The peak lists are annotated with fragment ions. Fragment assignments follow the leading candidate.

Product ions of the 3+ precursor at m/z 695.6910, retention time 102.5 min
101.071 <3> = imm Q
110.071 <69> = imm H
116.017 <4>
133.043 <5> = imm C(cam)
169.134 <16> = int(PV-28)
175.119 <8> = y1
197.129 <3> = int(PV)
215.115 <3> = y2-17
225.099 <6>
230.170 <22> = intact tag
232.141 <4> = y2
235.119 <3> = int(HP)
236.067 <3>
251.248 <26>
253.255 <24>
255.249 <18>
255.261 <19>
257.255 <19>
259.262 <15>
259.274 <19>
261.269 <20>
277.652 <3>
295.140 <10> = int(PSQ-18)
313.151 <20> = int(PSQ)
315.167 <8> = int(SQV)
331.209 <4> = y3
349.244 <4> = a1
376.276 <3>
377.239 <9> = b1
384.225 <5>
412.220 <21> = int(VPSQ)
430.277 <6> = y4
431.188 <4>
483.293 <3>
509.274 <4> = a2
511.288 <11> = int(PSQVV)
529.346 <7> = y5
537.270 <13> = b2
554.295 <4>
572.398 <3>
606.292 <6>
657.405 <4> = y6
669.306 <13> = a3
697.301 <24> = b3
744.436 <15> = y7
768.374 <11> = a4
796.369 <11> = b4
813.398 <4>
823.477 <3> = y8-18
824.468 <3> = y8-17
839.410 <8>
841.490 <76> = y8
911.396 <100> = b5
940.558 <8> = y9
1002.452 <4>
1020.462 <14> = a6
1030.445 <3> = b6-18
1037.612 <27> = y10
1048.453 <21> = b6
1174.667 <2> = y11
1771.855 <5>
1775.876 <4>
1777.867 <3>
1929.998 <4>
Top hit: [TMT6plex]-FC[Carbamidomethyl]C[Carbamidomethyl]VDHPVPSQVVVGR, 0.99
Modified residues: a TMT 6/10/11-plex tag on the N-terminus, carbamidomethylation on C2 and carbamidomethylation on C3 | Formula: C88[13C]4H146N25[15N]O25S2 | Calculated monoisotopic mass: 2084.0498 Da | Share of listed intensity explained: 72% | Bond coverage: 15 of 15 | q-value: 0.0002 | Observed mass: 2084.051 Da | Order not fixed by the main ion series: none

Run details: Sample organism: Mytilus galloprovincialis. Experimental condition: material: oocytes; multiplexed conditions: seawater control, DMSO 1.5 M, ethylene glycol 1.5 M, each cryoprotectant with flash freezing or monitored slow freezing; fraction: 6. Digested with trypsin. Acquired on LTQ Orbitrap Elite.